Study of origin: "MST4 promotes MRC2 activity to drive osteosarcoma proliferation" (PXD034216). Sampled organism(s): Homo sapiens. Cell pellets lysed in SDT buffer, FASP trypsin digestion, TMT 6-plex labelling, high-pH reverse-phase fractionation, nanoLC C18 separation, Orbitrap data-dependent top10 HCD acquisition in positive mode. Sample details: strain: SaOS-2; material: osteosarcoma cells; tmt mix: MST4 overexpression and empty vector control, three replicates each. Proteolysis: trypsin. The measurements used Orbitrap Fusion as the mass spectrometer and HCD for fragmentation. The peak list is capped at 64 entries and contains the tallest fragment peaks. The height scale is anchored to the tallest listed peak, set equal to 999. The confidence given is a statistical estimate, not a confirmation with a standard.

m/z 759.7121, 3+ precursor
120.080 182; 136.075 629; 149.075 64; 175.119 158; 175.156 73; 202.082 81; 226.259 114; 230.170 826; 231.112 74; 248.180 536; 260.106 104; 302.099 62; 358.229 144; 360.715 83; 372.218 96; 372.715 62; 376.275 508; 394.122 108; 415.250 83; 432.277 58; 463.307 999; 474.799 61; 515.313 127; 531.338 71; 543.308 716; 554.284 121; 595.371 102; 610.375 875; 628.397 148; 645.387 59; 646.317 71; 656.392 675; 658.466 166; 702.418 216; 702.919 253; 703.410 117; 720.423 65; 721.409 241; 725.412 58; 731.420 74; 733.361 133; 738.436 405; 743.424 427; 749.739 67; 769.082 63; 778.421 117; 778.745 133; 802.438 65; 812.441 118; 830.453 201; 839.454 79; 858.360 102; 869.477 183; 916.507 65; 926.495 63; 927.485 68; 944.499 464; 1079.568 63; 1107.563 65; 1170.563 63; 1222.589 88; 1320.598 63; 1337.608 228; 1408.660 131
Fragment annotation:
mz,ion
376.275,y1 +K(tmt)
463.307,y2 +S
610.375,y3 +F
738.436,y4 +Q
869.477,y5 +M
1170.563,y8 +DDA
358.229,b1 +(tmt)-Q
415.250,b2 +G
543.308,b3 +Q
656.392,b4 +I
743.424,b5 +S
830.453,b6 +S
944.499,b7 +N
1107.563,b8 +Y
1222.589,b9 +D
1337.608,b10 +D
1408.660,b11 +A
720.423,y4-H2O
721.409,y4-NH3
360.715,y4-H2O^2
725.412,b5-H2O
812.441,b6-H2O
926.495,b7-H2O
1320.598,b10-NH3
515.313,a3
628.397,a4
916.507,a7
1079.568,a8
202.082,int(SN)
260.106,int(MQ)
302.099,int(DDA)
394.122,int(YDD)
120.080,immonium F
136.075,immonium Y
230.170,whole tag
Interpretation: (tmt)-QGQISSNYDDAMQFSK(tmt) (0.99)
Formula: C92[13C]8H155N23[15N]2O33S
Mass error: -0.2 ppm
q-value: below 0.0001
Source protein: Zinc finger protein 281 (ZNF281, Q9Y2X9)
Organism: Homo sapiens
Neutral mass: 2276.114 Da